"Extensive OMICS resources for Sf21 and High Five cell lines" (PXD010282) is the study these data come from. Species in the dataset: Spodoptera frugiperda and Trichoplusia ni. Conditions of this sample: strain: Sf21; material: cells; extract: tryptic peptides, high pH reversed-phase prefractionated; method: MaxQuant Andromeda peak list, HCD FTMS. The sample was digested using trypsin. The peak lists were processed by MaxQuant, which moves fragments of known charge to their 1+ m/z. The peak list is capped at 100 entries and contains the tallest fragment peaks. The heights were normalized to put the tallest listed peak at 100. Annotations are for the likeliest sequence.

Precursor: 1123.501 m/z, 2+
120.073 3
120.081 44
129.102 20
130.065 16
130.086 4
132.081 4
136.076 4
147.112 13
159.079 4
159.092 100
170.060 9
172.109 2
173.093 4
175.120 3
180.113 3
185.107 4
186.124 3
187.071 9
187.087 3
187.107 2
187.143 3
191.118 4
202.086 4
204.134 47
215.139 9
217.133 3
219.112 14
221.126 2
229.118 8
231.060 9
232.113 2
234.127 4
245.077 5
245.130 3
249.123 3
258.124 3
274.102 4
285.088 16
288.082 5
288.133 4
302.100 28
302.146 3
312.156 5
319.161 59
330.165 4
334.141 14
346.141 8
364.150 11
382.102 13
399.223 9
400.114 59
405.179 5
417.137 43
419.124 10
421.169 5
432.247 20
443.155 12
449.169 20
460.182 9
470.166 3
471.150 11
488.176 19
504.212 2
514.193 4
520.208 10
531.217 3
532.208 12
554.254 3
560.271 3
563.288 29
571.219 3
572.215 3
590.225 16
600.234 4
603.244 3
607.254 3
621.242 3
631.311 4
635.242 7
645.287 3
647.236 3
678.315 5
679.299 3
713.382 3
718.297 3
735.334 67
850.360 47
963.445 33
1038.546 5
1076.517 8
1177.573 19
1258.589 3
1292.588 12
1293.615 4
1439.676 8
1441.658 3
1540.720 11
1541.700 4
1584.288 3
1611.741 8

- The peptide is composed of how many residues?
  20 amino acid residues.

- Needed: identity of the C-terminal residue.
  Lysine, K.

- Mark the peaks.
  - 147.112: y1
- 204.134: y2
- 319.161: y3
- 432.247: y4
- 563.288: y5
- 678.315: y6
- 735.334: y7
- 850.360: y8
- 963.445: y9
- 1076.517: y10
- 1177.573: y11
- 1292.588: y12
- 1439.676: y13
- 1540.720: y14
- 1611.741: y15
- 417.137: b3
- 488.176: b4
- 635.242: b5
- 129.102: y1-18
- 130.086: y1-17
- 186.124: y2-18
- 187.107: y2-17
- 718.297: y7-17
- 470.166: b4-18
- 460.182: a4
- 607.254: a5
- 173.093: int AT
- 187.071: int DA
- 187.143: int TL-28
- 191.118: int AF-28
- 215.139: int TL
- 219.112: int AF
- 221.126: int TF-28
- 229.118: int LN[+0.9840]
- 231.060: int DD
- 245.130: int MI
- 249.123: int TF
- 288.082: int N[+0.9840]GD
- 302.100: int DDA
- 312.156: int DTL-18
- 330.165: int DTL
- 334.141: int DAF
- 346.141: int TFD-18
- 364.150: int TFD
- 399.223: int LLN[+0.9840]G
- 405.179: int DAFA
- 419.124: int N[+0.9840]GDM
- 449.169: int DDAF
- 120.081: immonium F
- 159.092: immonium W

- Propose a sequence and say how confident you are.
    WDDAFATFDTLLN[+0.9840]GDMIDGK: confident, 99%

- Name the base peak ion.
  The signal at m/z 159.092 corresponds to immonium W, namely the immonium ion of tryptophan.

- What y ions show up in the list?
  y1, y2, y3, y4, y5, y6, y7, y8, y9, y10, y11, y12, y13, y14 and y15.

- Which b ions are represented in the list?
  b3, b4 and b5.